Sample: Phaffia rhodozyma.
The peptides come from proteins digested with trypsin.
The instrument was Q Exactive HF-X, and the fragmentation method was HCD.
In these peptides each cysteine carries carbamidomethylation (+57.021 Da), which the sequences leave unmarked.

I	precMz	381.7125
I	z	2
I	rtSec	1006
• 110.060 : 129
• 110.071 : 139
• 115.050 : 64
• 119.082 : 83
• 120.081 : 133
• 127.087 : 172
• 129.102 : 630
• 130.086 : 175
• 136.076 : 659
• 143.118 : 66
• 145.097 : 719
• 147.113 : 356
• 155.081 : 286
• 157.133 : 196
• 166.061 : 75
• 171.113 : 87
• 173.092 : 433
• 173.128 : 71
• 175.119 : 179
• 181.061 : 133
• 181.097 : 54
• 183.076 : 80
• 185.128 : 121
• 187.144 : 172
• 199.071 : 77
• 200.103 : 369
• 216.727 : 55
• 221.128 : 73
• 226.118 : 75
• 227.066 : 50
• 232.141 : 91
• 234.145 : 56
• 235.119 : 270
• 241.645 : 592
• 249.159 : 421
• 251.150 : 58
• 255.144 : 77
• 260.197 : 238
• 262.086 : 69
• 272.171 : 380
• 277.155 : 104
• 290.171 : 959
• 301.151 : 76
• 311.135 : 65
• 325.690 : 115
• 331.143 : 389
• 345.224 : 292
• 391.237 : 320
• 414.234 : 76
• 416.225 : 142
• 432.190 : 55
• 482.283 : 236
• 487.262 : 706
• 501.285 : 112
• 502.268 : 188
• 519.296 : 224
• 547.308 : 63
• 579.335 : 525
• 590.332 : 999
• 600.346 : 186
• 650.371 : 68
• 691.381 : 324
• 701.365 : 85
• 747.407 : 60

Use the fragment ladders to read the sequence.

A precursor at m/z 381.7125 with charge 2+ means a neutral mass of 761.410 Da.

We read the y series from the C-terminus, starting from water plus a proton (19.018):
y1 147.113: +128.095 = K
y2 260.197: +113.084 = L/I
y3 391.237: +131.040 = M
y4 519.296: +128.059 = Q
y5 590.332: +71.036 = A
y6 691.381: +101.049 = T
From the final y ion to the full peptide (MH+): 71.04 = A

The matching peptide is ATAQMLK; 761.411 Da is its calculated mass. Caveat: nothing in these steps tells L from I.

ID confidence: very high, 99%
Identified fragments: y1-H2O at 129.10, y1-NH3 at 130.09, a2 at 145.10, y1 at 147.11, b2-H2O at 155.08, b2 at 173.09, b3-H2O at 226.12, y2 at 260.20, internal-TAQ at 301.15, internal-AQM at 331.14, y3 at 391.24, internal-TAQM at 432.19, y4-H2O at 501.29, y4-NH3 at 502.27, y4 at 519.30, y5 at 590.33, y6 at 691.38